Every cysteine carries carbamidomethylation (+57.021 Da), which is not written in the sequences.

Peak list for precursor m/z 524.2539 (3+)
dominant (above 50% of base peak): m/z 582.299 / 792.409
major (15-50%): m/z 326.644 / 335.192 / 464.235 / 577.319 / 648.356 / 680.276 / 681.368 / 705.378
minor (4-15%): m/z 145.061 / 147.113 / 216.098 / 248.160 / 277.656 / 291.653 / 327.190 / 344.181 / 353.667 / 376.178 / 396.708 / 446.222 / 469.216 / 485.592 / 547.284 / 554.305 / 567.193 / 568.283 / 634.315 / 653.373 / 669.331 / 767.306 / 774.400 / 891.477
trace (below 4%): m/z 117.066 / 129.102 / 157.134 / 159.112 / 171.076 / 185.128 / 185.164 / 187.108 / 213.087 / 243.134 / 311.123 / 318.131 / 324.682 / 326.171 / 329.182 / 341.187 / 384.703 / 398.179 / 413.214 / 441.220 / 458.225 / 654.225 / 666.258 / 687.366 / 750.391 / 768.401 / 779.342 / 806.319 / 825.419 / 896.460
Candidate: GS(+79.97)RDALVSGALESTK
Probability correct: 0.99
Modified residues: phosphorylation on S2; Formula: C61H108N19O27P; Theoretical neutral mass: 1569.7400 Da; Error: -0.1 ppm; Intensity explained: 77%; Cleavages seen: 10 of 14; Residues the ladder does not order: G1-A5
Peaks accounted for:
- y8+, 792.409
- b6-H3PO4+, 582.299
- y7+, 705.378
- b7-H3PO4+, 681.368
- y5+, 577.319
- b6+, 680.276
- y4+, 464.235
- y6+, 648.356
- y3+, 335.192
- b5-H3PO4+, 469.216
- y9+, 891.477
- int SG, 145.061
- int SGA, 216.098
- b5+, 567.193
- b6-H3PO4++, 291.653
- y8++, 396.708
- y8-H2O+, 774.400
- y2+, 248.160
- y4-H2O+, 446.222
- y1+, 147.113
- b8-H3PO4++, 384.703
- b7-H3PO4++, 341.187
- int VS, 187.108
- y1-H2O+, 129.102
- int AL-CO, 157.134
- int LE, 243.134
- b7+, 779.342
- int SG-CO, 117.066
- b4-H3PO4+, 398.179
- int SGAL, 329.182
- b9-H3PO4+, 825.419
- b9-H3PO4++, 413.214
- b10-H3PO4+, 896.460
- int AL, 185.128
- b8-H3PO4+, 768.401
- int EST, 318.131
- y6++, 324.682
- int VS-CO, 159.112
- y7-H2O+, 687.366

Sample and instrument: Recorded for this sample: run type: standard; material: synthetic phosphopeptide library; library pool: 2. Source: synthetic peptides.